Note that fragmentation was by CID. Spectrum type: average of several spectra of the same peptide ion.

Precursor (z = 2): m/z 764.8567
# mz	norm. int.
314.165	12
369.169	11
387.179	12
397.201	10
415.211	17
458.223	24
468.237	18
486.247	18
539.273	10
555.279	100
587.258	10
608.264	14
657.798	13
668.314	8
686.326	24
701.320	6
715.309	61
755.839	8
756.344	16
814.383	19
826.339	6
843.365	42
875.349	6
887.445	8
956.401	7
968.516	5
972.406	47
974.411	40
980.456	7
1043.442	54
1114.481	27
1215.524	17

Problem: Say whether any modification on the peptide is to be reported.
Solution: Yes, record carbamidomethylation on C9.

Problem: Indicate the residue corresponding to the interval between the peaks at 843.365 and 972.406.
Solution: For a gap of 129.041, the match is glutamate (E), with residue mass 129.043.

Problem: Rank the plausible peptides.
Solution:
#1 VDVTAAEQC[+57.0215]PPEGR, 99%

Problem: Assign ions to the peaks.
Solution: [(555.279, "y5"), (715.309, "y6 +C[+57.0215]"), (843.365, "y7 +Q"), (972.406, "y8 +E"), (1043.442, "y9 +A"), (1114.481, "y10 +A"), (1215.524, "y11 +T"), (608.264, "y11++"), (657.798, "y12++ +V"), (314.165, "b3 +VDV"), (415.211, "b4 +T"), (486.247, "b5 +A"), (686.326, "b7 +AE"), (814.383, "b8 +Q"), (974.411, "b9 +C[+57.0215]"), (826.339, "y7-NH3"), (397.201, "b4-H2O"), (468.237, "b5-H2O"), (539.273, "b6-H2O"), (668.314, "b7-H2O"), (956.401, "b9-H2O"), (755.839, "p-H2O++"), (387.179, "int(DVTA)")]